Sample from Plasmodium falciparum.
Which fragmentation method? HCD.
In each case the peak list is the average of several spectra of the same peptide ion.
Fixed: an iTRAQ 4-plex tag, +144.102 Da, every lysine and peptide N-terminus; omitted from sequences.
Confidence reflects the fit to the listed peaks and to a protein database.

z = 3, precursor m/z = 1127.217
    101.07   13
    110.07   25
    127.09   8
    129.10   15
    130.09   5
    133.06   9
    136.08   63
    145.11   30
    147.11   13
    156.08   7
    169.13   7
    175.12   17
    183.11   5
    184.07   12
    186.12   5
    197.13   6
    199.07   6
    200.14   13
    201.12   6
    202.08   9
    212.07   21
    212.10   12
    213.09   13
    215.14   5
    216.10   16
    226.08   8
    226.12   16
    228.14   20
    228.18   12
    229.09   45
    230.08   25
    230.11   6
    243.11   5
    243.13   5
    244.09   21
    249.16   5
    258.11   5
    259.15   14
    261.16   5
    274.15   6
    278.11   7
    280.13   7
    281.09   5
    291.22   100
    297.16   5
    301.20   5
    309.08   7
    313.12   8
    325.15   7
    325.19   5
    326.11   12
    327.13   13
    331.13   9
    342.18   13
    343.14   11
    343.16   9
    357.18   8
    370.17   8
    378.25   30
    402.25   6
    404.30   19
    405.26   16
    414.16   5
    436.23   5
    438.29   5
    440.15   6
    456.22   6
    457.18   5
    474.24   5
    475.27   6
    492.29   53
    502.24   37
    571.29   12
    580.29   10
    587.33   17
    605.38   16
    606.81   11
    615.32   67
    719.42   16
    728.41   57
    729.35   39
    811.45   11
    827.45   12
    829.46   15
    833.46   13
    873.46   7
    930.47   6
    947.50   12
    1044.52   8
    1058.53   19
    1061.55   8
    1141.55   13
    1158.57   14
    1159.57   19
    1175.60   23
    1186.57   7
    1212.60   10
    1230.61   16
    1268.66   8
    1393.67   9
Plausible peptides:
  ENNLLTNDTAYIENNNNINNNNNINSK (confidence 99%)
Theoretical neutral mass: 3378.6280 Da
Cleavages seen: 18 of 26
Assigned peaks:
y1	291.22
y2	378.25
y3	492.29
y4	605.38
y5	719.42
y6	833.46
y7	947.50
y8	1061.55
y9	1175.60
b1	274.15
b3	502.24
b4	615.32
b5	728.41
b6	829.46
b8	1058.53
b9	1159.57
b10	1230.61
b11	1393.67
y3-NH3	475.27
y7-NH3	930.47
y8-NH3	1044.52
y9-NH3	1158.57
b6-H2O	811.45
b10-H2O	1212.60
a4	587.33
int(NS-H2O)	184.07
int(LT-H2O)	197.13
int(NL-CO)	200.14
int(NS)	202.08
int(LT)	215.14
int(TN)	216.10
int(EN-H2O)	226.08
int(NL)	228.14
int(NN)	229.09
int(ND)	230.08
int(IE)	243.13
int(EN)	244.09
int(TND-H2O)	313.12
int(TND)	331.13
int(NNL)	342.18
int(NNN)	343.14
int(IEN)	357.18
int(NNNI)	456.22
int(NNNN)	457.18
Y immonium	136.08
whole tag	145.11